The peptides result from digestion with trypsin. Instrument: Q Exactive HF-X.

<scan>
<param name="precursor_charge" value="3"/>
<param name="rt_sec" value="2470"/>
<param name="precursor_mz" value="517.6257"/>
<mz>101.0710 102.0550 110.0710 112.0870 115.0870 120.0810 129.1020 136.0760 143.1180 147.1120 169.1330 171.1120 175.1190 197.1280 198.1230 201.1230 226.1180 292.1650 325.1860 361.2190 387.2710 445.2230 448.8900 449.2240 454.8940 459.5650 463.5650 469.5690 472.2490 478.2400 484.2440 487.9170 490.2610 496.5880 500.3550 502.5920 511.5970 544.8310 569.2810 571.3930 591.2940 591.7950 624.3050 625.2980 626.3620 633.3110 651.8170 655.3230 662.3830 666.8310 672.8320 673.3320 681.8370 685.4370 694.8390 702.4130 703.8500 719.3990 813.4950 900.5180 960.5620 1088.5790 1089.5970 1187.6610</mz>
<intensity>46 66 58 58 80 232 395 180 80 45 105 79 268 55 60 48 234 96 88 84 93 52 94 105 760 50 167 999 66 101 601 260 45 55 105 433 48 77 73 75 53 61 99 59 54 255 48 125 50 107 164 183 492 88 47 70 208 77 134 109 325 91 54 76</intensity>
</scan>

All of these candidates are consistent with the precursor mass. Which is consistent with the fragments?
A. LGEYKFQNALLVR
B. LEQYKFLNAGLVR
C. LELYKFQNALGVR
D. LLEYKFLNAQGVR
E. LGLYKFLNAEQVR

Answer: A

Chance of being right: 0.99
Identified fragments:
| m/z | ion |
|---|---|
| 175.1190 | y1 |
| 387.2710 | y3 |
| 500.3550 | y4 |
| 571.3930 | y5 |
| 685.4370 | y6 |
| 813.4950 | y7 |
| 960.5620 | y8 |
| 544.8310 | y9++ |
| 626.3620 | y10++ |
| 719.3990 | y12++ |
| 171.1120 | b2 |
| 143.1180 | a2 |
| 101.0710 | immonium Q |
| 102.0550 | immonium E |
| 112.0870 | immonium R-NH3 |
| 120.0810 | immonium F |
| 136.0760 | immonium Y |